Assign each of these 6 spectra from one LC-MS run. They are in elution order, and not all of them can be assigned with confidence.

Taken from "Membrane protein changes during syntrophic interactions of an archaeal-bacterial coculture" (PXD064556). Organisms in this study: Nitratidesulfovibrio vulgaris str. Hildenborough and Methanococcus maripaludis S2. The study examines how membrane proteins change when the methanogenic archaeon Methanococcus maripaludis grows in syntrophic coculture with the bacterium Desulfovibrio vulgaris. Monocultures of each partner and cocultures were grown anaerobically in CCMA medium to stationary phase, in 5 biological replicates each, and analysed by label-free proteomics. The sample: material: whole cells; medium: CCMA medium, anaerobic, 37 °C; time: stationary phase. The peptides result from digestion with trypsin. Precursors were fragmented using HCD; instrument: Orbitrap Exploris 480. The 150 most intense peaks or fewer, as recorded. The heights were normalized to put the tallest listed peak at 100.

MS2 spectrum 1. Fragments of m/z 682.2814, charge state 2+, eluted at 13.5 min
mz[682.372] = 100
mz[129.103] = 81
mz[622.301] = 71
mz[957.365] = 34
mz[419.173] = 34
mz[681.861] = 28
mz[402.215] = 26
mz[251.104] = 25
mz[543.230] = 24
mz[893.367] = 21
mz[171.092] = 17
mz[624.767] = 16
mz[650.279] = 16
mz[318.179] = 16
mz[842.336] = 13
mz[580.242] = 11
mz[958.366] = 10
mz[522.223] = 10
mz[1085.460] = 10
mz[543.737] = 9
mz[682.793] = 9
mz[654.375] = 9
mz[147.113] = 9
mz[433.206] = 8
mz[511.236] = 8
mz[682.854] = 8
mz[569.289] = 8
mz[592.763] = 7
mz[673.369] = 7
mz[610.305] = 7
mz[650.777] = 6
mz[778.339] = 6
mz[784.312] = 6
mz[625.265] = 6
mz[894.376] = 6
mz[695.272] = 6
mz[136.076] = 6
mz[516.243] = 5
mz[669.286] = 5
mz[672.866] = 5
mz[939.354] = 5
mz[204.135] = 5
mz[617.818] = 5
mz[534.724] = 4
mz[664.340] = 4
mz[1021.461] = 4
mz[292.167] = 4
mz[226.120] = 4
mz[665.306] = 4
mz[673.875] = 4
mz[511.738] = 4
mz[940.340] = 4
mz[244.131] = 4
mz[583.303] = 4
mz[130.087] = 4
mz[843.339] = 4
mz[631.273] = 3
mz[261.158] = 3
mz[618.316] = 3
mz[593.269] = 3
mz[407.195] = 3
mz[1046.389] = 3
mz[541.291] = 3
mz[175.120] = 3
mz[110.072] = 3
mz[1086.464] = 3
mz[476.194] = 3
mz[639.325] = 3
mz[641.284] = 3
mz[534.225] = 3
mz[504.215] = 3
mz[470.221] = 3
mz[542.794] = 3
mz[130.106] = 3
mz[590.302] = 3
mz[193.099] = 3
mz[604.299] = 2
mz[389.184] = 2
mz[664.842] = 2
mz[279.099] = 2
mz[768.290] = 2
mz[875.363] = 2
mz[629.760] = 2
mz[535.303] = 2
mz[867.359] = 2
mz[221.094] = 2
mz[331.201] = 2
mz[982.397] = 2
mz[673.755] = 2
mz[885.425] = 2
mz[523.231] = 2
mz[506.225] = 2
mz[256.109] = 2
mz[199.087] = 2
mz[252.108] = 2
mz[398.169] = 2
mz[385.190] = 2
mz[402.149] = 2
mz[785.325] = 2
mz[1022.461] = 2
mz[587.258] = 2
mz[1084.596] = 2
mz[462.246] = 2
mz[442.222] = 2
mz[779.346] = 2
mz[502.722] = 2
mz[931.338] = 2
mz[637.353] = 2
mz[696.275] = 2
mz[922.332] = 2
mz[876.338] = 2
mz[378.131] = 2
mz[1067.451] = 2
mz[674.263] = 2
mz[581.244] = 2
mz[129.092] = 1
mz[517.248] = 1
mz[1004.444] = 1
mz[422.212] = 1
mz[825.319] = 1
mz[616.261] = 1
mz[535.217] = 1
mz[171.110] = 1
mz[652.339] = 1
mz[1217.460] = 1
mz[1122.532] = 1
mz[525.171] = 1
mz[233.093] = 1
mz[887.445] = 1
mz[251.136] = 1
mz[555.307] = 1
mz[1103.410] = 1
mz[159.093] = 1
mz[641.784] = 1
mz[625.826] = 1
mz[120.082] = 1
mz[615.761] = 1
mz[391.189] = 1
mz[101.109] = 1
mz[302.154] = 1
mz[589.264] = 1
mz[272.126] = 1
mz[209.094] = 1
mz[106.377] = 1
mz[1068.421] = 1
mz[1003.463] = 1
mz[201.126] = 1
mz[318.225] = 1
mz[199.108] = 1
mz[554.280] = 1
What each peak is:
101.109,Imm-K
120.082,Imm-F
129.103,y1-H2O+
130.087,y1-NH3+
130.106,y1-H2O+ iso1
136.076,Imm-Y
147.113,y1+
244.131,y2-NH3+
251.104,a2+
252.108,a2+ iso1
261.158,y2+
279.099,b2+
318.179,y3+
378.131,internal DFD
389.184,b3-H2O+
407.195,b3+
433.206,y4+
504.215,b4-H2O+
506.225,internal KDFD
511.236,y9-CH4SO++
511.738,y9-CH4SO++ iso1
516.243,y5-CH4SO+
517.248,y5-CH4SO+ iso1
522.223,b4+
523.231,b4+ iso1
525.171,internal DFDM[Oxidation]
534.225,y9-H2O++
534.724,y9-NH3++
543.230,y9++
543.737,y9++ iso1
580.242,y5+
581.244,y5+ iso1
592.763,y10-CH4SO++
593.269,y10-CH4SO++ iso1
615.761,y10-H2O++
616.261,y10-NH3++
624.767,y10++
625.265,y10++ iso1
631.273,y6-CH4SO+
650.279,parent-CH4SO++
650.777,parent-CH4SO++ iso1
669.286,b5+
673.755,parent-NH3++
674.263,parent-NH3++ iso1
695.272,y6+
696.275,y6+ iso1
778.339,y7-CH4SO+
779.346,y7-CH4SO+ iso1
784.312,b6+
825.319,y7-NH3+
842.336,y7+
843.339,y7+ iso1
867.359,b7-CH4SO+
893.367,y8-CH4SO+
894.376,y8-CH4SO+ iso1
931.338,b7+
939.354,y8-H2O+
940.340,y8-NH3+
957.365,y8+
958.366,y8+ iso1
1021.461,y9-CH4SO+
1022.461,y9-CH4SO+ iso1
1046.389,b8+
1067.451,y9-H2O+
1068.421,y9-NH3+
1085.460,y9+
1086.464,y9+ iso1
1103.410,b9+
1217.460,b10+
Best match: DYKDFDM[Oxidation]N[Deamidated]GNK (99%)

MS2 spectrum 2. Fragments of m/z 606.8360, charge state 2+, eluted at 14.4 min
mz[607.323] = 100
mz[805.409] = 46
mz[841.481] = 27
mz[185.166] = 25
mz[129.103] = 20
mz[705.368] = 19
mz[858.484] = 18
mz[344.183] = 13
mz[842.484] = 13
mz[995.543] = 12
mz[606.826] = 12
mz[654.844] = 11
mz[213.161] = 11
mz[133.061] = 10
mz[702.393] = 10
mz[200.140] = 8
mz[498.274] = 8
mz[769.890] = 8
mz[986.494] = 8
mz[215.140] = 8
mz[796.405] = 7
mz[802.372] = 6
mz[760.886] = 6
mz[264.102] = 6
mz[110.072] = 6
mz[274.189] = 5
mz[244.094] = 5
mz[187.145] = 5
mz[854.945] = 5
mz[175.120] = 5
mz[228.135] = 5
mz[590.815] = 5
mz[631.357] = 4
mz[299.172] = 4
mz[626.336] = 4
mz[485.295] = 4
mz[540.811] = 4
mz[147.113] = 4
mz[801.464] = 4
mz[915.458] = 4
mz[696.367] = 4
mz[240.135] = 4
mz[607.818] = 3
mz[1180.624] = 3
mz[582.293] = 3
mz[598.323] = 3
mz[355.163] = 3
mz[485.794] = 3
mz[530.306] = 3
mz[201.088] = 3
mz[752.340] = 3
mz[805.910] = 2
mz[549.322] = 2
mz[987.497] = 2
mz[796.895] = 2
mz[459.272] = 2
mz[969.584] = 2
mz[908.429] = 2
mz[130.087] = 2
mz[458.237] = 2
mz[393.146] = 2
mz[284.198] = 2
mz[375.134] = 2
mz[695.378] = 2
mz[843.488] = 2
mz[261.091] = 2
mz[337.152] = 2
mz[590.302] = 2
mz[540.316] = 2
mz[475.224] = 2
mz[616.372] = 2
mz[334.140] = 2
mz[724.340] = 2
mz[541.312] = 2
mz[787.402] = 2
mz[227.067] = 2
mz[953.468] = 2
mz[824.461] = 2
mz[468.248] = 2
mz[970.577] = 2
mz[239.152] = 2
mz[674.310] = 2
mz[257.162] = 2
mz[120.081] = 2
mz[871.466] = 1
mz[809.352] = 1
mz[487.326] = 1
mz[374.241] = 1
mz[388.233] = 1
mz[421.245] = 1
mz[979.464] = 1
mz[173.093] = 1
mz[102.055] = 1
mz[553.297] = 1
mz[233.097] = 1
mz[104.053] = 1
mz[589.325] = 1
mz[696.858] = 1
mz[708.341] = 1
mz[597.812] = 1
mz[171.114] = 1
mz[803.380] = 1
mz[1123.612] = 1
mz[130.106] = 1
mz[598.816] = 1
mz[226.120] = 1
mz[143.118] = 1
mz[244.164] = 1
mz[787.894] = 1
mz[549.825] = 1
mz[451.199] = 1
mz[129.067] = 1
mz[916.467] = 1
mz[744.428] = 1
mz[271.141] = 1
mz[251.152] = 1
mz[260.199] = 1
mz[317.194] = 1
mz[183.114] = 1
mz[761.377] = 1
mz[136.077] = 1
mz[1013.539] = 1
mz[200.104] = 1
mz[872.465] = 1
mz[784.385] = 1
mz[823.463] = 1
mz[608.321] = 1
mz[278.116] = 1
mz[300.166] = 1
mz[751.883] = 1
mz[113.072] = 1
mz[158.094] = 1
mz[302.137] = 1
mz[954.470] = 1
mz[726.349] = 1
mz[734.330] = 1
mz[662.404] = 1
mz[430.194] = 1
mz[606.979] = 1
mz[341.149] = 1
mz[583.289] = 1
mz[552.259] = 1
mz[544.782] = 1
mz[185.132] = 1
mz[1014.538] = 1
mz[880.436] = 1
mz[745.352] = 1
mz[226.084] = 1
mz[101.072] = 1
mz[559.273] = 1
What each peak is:
101.072,Imm-Q
102.055,Imm-E
129.103,y1-H2O+
130.087,y1-NH3+
130.106,y1-H2O+ iso1
147.113,y1+
226.084,b2-H2O+
227.067,b2-NH3+
244.094,b2+
260.199,y2+
355.163,b3-NH3+
374.241,y3+
421.245,y7++
485.295,y8++
485.794,y8++ iso1
487.326,y4+
540.316,y9-H2O++
540.811,y9-NH3++
541.312,y9-NH3++ iso1
549.322,y9++
549.825,y9++ iso1
598.323,parent-NH3++
616.372,y5+
708.341,b6-H2O+
726.349,b6+
744.428,y6+
823.463,y7-H2O+
824.461,y7-NH3+
841.481,y7+
842.484,y7+ iso1
843.488,y7+ iso2
953.468,b8+
954.470,b8+ iso1
969.584,y8+
Best match: DQKPQELNIK (99%)

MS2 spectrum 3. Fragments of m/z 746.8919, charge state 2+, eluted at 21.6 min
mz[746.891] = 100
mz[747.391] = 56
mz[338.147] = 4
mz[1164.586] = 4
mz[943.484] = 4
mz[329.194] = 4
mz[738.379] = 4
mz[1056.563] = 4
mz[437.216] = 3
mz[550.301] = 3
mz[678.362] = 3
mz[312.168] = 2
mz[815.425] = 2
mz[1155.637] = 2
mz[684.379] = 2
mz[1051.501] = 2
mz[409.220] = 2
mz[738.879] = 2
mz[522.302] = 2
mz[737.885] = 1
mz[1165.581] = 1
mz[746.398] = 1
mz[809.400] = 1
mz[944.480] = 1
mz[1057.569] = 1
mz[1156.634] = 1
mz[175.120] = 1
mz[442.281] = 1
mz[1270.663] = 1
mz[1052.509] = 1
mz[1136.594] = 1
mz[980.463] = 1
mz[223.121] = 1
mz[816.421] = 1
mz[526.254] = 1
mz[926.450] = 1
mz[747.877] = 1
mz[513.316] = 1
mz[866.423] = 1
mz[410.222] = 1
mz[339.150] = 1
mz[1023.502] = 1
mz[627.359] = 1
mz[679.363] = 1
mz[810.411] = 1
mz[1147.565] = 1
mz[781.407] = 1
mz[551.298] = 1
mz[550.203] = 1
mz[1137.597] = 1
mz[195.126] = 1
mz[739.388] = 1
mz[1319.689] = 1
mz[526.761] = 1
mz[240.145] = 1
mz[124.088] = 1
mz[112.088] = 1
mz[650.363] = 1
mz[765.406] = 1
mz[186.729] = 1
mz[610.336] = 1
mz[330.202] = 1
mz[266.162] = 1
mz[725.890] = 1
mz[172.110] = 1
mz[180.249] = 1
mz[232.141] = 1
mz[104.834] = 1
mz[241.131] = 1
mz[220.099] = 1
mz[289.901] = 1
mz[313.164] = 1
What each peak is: none
Best match: unidentified

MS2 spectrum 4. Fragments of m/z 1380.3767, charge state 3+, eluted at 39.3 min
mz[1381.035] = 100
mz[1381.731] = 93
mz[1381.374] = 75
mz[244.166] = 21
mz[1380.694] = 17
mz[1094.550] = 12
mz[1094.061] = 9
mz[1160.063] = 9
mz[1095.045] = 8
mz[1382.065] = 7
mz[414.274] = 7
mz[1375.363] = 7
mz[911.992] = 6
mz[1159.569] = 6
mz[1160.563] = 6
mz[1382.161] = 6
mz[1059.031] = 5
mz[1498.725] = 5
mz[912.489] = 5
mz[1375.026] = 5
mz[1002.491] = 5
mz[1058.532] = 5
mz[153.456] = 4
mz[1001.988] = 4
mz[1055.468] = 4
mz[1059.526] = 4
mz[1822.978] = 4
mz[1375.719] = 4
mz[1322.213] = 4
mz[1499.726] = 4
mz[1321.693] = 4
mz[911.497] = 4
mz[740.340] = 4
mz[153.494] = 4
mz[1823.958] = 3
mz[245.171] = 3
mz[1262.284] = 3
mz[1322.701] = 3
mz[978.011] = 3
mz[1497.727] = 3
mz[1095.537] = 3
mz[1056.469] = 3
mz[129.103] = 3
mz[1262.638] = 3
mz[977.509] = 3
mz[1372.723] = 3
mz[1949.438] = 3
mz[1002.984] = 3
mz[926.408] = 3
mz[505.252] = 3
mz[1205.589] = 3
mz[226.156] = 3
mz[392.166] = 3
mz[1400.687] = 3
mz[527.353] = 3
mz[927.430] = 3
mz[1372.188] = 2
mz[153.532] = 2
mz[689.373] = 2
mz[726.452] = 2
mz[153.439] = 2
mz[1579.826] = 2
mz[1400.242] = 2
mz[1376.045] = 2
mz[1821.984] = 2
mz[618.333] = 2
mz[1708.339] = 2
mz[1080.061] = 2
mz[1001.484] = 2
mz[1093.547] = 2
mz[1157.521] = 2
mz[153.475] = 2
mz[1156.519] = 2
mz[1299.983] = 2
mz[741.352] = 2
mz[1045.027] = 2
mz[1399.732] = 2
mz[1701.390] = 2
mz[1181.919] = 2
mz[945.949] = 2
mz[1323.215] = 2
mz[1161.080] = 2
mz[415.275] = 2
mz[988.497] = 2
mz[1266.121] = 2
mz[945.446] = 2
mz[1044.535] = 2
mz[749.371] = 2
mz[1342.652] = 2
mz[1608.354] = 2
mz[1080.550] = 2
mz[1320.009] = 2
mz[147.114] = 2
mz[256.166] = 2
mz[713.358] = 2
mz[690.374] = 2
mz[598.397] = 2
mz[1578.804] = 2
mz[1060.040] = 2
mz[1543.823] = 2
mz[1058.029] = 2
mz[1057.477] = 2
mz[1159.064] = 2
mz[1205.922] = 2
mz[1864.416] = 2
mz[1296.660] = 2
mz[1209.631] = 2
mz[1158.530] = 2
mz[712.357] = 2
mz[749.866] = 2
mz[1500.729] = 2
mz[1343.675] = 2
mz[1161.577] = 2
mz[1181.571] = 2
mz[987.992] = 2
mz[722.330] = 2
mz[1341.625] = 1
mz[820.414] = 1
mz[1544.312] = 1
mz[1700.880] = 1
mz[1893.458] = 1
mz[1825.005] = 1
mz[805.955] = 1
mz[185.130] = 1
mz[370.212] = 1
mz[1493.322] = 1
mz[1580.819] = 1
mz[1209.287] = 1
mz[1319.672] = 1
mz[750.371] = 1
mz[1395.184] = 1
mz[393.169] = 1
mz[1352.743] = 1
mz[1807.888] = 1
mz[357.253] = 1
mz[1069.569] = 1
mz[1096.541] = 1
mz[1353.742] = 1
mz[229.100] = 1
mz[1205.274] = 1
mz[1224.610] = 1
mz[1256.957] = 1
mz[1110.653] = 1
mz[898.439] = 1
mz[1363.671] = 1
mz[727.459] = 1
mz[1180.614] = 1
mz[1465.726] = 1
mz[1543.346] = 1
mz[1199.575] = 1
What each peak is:
129.103,y1-H2O+
147.114,y1+
185.130,b2+
226.156,y2-H2O+
244.166,y2+
245.171,y2+ iso1
256.166,b3+
357.253,y3+
370.212,internal QAIG
392.166,internal PMY
393.169,internal PMY iso1
414.274,y4+
415.275,y4+ iso1
505.252,internal PMYL
527.353,y5+
598.397,y6+
618.333,internal PMYLL
689.373,internal PMYLLA
690.374,internal PMYLLA iso1
722.330,b7-H2O+
726.452,y7+
727.459,y7+ iso1
740.340,b7+
749.371,b14++
749.866,b14++ iso1
750.371,b14++ iso2
805.955,y15++
911.992,y17++
912.489,y17++ iso1
926.408,b8+
977.509,y18++
978.011,y18++ iso1
1001.484,b18++
1001.988,b18++ iso1
1002.491,b18++ iso2
1002.984,b18++ iso3
1055.468,b9+
1056.469,b9+ iso1
1057.477,b9+ iso2
1058.029,b19++
1069.569,y20++
1093.547,b20++
1110.653,y11+
1156.519,b10+
1157.521,b10+ iso1
1158.530,b10+ iso2
1159.064,b21++
1321.693,y24++
1341.625,b12+
1399.732,y26++
1400.242,y26++ iso1
1497.727,b14+
1498.725,b14+ iso1
1499.726,b14+ iso2
1500.729,b14+ iso3
1822.978,y17+
Best match: LAAMESHWETGKGVPMYLLAMPDEKNEGN[Deamidated]LVQAIGIPK (80%); or LAAMESHWETGKGVPMYLLAMPDEKN[Deamidated]EGNLVQAIGIPK (10%)
Too few site-determining ions to place the modification firmly.

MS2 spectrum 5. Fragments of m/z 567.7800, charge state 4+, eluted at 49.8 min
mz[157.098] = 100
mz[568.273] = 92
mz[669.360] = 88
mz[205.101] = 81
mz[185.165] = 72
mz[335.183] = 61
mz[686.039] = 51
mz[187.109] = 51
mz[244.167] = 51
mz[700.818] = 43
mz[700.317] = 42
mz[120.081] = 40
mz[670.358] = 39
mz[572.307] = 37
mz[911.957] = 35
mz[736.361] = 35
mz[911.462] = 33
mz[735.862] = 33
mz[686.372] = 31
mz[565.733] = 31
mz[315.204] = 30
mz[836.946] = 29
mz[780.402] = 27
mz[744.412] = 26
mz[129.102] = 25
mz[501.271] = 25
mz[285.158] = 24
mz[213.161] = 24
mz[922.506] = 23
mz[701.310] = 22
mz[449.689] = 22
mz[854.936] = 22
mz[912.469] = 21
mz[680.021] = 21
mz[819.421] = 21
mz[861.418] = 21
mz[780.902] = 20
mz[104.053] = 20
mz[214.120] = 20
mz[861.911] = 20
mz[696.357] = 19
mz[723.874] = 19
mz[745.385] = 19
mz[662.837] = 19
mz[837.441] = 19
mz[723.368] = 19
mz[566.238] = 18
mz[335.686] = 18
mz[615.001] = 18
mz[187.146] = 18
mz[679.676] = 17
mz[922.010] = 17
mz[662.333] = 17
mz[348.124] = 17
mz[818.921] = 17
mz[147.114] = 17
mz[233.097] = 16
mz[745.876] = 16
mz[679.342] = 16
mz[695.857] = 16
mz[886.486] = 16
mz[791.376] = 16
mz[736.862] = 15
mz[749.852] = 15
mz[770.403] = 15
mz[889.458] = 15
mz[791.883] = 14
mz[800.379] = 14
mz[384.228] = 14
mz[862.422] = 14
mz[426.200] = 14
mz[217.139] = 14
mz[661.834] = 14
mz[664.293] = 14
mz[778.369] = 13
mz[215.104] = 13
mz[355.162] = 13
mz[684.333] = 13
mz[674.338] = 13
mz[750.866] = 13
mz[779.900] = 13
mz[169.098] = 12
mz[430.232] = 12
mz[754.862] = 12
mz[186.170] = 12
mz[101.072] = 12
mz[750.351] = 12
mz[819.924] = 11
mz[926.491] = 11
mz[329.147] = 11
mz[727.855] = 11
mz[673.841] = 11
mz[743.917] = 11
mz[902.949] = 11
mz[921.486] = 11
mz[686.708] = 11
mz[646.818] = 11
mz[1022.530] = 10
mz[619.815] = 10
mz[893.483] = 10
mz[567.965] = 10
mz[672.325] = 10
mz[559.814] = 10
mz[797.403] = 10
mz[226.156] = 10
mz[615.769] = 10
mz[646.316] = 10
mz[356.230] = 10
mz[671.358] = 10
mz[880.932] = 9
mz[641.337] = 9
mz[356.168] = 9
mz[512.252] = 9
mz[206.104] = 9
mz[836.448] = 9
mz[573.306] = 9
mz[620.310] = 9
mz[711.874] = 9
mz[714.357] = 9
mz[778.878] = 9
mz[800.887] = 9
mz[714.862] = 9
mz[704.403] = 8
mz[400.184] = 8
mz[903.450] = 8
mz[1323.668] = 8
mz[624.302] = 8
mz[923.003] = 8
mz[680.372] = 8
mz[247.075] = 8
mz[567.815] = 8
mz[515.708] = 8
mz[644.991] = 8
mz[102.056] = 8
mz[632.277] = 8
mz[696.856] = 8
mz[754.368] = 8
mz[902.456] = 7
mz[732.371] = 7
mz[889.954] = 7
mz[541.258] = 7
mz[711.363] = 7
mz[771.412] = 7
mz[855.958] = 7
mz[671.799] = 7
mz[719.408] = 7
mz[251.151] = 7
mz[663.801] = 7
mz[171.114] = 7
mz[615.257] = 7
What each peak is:
104.053,Imm-M
120.081,Imm-F
129.102,y1-H2O+
147.114,y1+
205.101,a2+
206.104,a2+ iso1
226.156,y2-H2O+
233.097,b2+
244.167,y2+
285.158,internal VNA
315.204,y3+
329.147,internal DVN
335.183,y7++
335.686,y7++ iso1
348.124,b3+
355.162,internal PAAD
400.184,internal DVNA
426.200,internal PAADA
430.232,y4+
501.271,y5+
572.307,y6+
573.306,y6+ iso1
632.277,b6+
646.316,y13++
646.818,y13++ iso1
669.360,y7+
670.358,y7+ iso1
671.358,y7+ iso2
695.857,y14++
696.357,y14++ iso1
696.856,y14++ iso2
745.385,y15++
770.403,y8+
771.412,y8+ iso1
818.921,y16++
819.421,y16++ iso1
819.924,y16++ iso2
902.456,y18-H2O++
902.949,y18-NH3++
903.450,y18-NH3++ iso1
911.462,y18++
911.957,y18++ iso1
926.491,y10+
Best match: TMDVNAFVVDVLGVTPAADAPK, carrying a calcium ion in place of two protons (+37.947 Da) at an undetermined site (90%)

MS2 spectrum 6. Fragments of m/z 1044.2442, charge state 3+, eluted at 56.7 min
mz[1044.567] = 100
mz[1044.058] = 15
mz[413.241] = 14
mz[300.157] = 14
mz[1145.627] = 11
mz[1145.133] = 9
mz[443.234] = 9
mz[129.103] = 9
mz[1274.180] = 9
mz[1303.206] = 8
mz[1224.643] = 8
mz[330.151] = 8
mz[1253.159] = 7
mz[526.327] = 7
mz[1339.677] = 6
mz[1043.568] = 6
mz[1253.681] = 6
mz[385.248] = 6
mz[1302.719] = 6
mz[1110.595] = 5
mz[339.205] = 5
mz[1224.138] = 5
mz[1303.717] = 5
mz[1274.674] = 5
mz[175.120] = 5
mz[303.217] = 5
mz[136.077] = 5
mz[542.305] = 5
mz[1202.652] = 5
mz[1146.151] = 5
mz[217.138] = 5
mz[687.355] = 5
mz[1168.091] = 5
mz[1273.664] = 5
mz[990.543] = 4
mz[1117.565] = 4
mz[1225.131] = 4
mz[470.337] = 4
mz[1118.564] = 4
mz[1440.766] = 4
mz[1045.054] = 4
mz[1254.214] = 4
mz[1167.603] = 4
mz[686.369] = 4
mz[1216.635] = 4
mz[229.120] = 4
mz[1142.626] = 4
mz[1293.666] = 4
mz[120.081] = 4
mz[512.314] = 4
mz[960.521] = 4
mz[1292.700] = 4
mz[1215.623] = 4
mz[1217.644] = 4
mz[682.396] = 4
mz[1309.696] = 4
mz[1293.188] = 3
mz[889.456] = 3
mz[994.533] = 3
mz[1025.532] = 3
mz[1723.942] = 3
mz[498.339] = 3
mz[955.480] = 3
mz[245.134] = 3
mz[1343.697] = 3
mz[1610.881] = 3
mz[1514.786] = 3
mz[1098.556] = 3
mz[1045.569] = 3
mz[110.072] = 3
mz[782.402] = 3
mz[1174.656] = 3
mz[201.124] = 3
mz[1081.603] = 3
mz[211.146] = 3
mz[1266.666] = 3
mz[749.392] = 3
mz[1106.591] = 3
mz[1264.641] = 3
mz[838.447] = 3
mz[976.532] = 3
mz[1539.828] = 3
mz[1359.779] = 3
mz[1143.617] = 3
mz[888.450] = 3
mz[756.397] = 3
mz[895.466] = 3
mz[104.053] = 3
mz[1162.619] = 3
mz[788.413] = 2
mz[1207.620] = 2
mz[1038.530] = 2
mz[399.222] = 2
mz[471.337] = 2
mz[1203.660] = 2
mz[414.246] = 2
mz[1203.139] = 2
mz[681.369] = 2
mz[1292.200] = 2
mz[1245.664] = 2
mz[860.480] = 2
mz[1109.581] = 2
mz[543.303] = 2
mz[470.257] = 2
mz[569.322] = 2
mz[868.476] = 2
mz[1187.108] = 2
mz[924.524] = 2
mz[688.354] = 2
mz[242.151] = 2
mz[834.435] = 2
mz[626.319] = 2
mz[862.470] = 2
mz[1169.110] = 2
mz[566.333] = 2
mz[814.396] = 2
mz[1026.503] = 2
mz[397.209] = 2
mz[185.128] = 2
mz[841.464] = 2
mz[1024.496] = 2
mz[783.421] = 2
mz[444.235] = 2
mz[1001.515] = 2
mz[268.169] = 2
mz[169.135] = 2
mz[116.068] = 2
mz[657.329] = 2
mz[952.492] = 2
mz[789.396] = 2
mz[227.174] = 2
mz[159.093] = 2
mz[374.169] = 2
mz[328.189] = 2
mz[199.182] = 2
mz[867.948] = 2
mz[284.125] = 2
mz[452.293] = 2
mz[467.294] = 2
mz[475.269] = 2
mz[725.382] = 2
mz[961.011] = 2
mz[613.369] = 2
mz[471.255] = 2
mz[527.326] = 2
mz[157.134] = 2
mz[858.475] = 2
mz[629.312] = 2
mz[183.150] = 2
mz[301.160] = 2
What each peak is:
104.053,Imm-M
120.081,Imm-F
129.103,y1-H2O+
157.134,a2+
185.128,b2+
300.157,b3+
301.160,b3+ iso1
339.205,internal PLQ
385.248,a4+
413.241,b4+
414.246,b4+ iso1
526.327,b5+
527.326,b5+ iso1
566.333,internal PLQAGV
841.464,b8+
862.470,y16++
1038.530,y9+
1109.581,y10+
1145.133,y22++
1145.627,y22++ iso1
1162.619,b11-NH3+
1202.652,y23++
1245.664,b25-NH3++
1253.159,y24++
1254.214,b25++
1302.719,y25++
1309.696,y12+
1440.766,y13+
1539.828,y14+
1610.881,y15+
1723.942,y16+
Best match: LADLIVTDPLQAGVIAVMTVADTAKFDITK with an M+1 precursor (90%)